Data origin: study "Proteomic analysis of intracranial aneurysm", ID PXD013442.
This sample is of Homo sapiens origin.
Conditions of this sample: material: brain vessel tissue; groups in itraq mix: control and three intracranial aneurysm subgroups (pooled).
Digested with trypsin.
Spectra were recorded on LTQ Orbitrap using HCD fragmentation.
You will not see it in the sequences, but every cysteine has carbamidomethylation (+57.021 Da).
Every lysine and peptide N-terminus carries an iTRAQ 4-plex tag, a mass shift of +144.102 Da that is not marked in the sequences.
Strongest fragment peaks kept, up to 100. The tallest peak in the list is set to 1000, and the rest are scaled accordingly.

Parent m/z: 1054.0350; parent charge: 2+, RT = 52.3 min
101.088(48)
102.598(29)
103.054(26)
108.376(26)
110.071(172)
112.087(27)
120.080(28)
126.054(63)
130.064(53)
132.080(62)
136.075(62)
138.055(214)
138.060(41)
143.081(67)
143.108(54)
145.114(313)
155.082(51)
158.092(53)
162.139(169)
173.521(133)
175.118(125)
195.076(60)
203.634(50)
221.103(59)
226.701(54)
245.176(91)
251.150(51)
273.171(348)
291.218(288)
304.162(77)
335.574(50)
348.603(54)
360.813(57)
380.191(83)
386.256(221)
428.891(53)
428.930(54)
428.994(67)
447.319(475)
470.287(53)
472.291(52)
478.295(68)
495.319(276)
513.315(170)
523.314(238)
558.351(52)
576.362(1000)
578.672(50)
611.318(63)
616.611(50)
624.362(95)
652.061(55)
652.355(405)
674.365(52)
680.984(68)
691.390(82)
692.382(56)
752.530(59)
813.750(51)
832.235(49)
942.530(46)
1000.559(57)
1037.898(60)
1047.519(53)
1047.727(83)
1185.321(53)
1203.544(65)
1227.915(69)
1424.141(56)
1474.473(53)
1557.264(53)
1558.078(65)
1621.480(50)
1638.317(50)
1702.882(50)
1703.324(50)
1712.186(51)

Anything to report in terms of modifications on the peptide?
No, there is none to report.

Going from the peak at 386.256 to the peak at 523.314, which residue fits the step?
The step is 137.058; histidine (H) has residue mass 137.059 and matches it.

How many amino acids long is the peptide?
It contains 14 residues.

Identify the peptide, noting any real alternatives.
QLHEYETELEDERK
Posterior probability: 99%

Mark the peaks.
y3 = 576.362 | y2 = 447.319 | b4 = 652.355 | b1 = 273.171 | y1 = 291.218 | a3 = 495.319 | b3 = 523.314 | b2 = 386.256 | H immonium = 110.071 | a4 = 624.362 | a1 = 245.176 | y4 = 691.390 | Y immonium = 136.075 | y3-18 = 558.351 | y4-17 = 674.365 | int. LH = 251.150 | R-17 immonium = 112.087

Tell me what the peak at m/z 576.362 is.
m/z 576.362 is identified as y3, representing the last 3 residues (ERK), charge 1+.

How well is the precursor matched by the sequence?
Calculated m/z 1054.0309 implies an error of +3.9 ppm.

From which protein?
Myosin-11 (MYH11, P35749), residues 1597 to 1610.